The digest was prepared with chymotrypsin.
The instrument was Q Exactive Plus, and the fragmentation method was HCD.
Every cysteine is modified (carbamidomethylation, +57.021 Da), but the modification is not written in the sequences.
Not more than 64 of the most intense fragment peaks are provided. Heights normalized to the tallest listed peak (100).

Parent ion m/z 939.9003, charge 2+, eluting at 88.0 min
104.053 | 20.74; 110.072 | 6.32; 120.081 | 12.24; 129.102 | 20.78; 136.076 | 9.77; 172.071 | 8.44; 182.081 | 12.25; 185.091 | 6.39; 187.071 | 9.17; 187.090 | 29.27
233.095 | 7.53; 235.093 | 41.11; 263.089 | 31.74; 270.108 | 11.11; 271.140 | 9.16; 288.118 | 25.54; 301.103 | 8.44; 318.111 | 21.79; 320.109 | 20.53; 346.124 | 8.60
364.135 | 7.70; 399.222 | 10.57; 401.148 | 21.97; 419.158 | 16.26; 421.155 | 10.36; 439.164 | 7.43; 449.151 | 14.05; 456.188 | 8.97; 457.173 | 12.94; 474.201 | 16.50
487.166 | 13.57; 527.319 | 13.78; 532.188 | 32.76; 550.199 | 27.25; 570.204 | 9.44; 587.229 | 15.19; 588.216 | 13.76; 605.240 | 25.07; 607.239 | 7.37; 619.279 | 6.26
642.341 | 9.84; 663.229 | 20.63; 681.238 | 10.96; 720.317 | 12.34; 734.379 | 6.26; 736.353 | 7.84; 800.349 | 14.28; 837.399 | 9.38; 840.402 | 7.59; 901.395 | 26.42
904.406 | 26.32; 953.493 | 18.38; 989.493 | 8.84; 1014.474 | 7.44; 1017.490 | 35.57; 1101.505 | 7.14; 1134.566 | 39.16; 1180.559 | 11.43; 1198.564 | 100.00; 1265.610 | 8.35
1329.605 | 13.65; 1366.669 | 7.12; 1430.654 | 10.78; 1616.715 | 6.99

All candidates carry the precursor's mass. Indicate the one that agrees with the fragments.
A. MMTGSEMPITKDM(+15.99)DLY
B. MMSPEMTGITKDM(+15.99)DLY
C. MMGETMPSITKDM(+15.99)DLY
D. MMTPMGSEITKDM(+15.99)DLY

Selected: C, MMGETMPSITKDM(+15.99)DLY. Matched b and y ion counts: 8 for A, 6 for B, 14 for C and 7 for D.

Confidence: 99%
Ion assignments: 182.08 = y1 +Y, 800.35 = y6, 901.40 = y7 +T, 1014.47 = y8 +I, 1101.51 = y9 +S, 1198.56 = y10 +P, 1329.61 = y11 +M, 1430.65 = y12 +T, 1616.72 = y14 +GE, 263.09 = b2 +MM, 320.11 = b3 +G, 449.15 = b4 +E, 550.20 = b5 +T, 681.24 = b6 +M, 736.35 = y6-CH4SO, 837.40 = y7-CH4SO, 1134.57 = y10-CH4SO, 1180.56 = y10-H2O, 1265.61 = y11-CH4SO, 532.19 = b5-H2O, 663.23 = b6-H2O, 235.09 = a2, 421.16 = a4, 185.09 = int. PS, 187.07 = int. GE, 233.10 = int. TM, 270.11 = int. GET-H2O, 288.12 = int. GET, 318.11 = int. MGE, 399.22 = int. PSIT, 419.16 = int. MGET, 527.32 = int. PSITK, 642.34 = int. PSITKD, 104.05 = imm(M), 136.08 = imm(Y)